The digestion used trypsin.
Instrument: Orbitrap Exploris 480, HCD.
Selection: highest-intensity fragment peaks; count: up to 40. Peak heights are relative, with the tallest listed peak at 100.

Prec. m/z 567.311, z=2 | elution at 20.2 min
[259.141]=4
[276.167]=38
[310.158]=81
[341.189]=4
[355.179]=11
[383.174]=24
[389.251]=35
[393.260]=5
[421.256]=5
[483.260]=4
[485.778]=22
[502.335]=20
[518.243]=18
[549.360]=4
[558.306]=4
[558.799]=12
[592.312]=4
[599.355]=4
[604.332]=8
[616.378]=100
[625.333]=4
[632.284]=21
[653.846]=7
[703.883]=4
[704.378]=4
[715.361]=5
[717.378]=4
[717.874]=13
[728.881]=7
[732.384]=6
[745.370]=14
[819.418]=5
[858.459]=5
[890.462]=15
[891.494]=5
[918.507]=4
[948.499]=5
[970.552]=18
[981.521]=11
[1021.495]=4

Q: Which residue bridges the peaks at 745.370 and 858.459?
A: Observed 113.089, residue mass 113.084, matched to leucine or isoleucine (L/I).

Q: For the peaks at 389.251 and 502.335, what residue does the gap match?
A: A gap of 113.084 fits leucine or isoleucine (L/I), residue mass 113.084.

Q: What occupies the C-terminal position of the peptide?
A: Arginine, symbol R.

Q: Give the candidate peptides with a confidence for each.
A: YK(+226.08)NIITR, strong, 90%

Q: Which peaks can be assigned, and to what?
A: 276.17 is y2, 389.25 is y3, 502.34 is y4, 616.38 is y5, 970.55 is y6, 485.78 is y6²⁺, 518.24 is b2, 632.28 is b3, 745.37 is b4, 858.46 is b5, 259.14 is y2-NH3, 599.36 is y5-NH3, 717.38 is a4, 558.31 is p-H2O²⁺, 558.80 is p-NH3²⁺

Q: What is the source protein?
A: Protein phosphatase (BHS09_26880, A0A4Y6B9V7), residues 181 to 187.

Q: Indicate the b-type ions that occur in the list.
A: b2, b3, b4 and b5.